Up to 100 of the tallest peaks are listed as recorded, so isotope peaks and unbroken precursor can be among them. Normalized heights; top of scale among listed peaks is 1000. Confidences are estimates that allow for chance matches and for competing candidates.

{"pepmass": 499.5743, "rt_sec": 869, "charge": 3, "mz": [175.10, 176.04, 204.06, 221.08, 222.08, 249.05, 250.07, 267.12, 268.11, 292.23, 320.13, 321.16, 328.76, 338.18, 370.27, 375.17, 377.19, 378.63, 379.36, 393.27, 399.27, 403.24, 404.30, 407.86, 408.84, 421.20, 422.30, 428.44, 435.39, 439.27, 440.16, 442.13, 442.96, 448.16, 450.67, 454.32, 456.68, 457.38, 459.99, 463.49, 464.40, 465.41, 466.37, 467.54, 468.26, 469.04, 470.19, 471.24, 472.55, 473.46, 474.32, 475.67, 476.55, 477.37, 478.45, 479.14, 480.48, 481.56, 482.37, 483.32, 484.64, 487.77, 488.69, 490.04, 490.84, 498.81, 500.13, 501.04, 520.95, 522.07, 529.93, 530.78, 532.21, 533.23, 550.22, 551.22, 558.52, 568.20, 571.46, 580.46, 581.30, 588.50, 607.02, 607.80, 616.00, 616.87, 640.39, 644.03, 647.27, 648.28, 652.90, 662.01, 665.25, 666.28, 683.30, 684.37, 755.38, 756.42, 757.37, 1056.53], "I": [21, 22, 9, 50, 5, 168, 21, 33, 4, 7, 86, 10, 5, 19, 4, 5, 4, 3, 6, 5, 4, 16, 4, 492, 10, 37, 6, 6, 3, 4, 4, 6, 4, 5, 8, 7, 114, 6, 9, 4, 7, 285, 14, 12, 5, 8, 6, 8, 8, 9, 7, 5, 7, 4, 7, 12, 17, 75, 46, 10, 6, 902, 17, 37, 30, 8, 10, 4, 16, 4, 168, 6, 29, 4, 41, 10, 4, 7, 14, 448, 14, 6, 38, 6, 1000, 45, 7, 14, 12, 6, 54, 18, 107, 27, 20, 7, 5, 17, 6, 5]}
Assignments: 175.10 [y1]; 407.86 [y7++]; 465.41 [y8++]; 529.93 [y9++]; 580.46 [y10++]; 616.00 [y11++]; 267.12 [b2]; 683.30 [b6]; 607.02 [y11-H2O++]; 249.05 [b2-H2O]; 320.13 [b3-H2O]; 550.22 [b5-H2O]; 665.25 [b6-H2O]; 652.90 [b12-H2O++]; 551.22 [b5-H2O isotope]; 684.37 [b6 isotope]
Candidate: EHATEN[Deamidated]GTRPVER
Chance of being right: 99%
Competing matches: none in contention
Modified residues: deamidation on N6
Molecular formula: C60H97N21O24
Calculated mass: 1495.7015 Da
Precursor error: -0.3 ppm
Intensity explained: 60%
Backbone bonds with an ion: 6 of 12
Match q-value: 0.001
Observed mass: 1495.701 Da
Stretches of unproven order: E1-H2, G7-E12

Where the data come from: Enzyme used for proteolysis: trypsin. Spectra from LTQ Orbitrap Velos, fragmentation method CID. Fragment m/z values are accurate only to about 0.5.